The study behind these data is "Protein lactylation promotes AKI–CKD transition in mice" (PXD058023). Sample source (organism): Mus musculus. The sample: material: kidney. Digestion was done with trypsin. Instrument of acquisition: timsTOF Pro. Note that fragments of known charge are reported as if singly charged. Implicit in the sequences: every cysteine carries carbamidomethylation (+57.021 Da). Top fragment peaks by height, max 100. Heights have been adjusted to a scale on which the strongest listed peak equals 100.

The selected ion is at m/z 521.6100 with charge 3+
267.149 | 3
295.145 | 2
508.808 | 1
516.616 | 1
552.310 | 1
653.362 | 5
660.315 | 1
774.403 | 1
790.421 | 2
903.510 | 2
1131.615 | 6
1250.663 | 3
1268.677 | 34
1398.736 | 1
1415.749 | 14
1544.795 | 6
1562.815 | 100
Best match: FFHDILHTK(+86.04)YR
Confidence: probable
Molecular formula: C75H107N19O18
Monoisotopic mass: 1561.8041 Da
Error: +2.6 ppm
Intensity explained: 94%
Cleavages seen: 7 of 10
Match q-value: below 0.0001
Neutral mass: 1561.808 Da
Stretches of unproven order: D4-I5, K9-R11
Peak labels: 552.310 [y3]; 653.362 [y4]; 790.421 [y5]; 903.510 [y6]; 1131.615 [y8]; 1268.677 [y9]; 1415.749 [y10]; 295.145 [b2]; 660.315 [b5]; 1250.663 [y9-H2O]; 267.149 [a2]; 1562.815 [prec]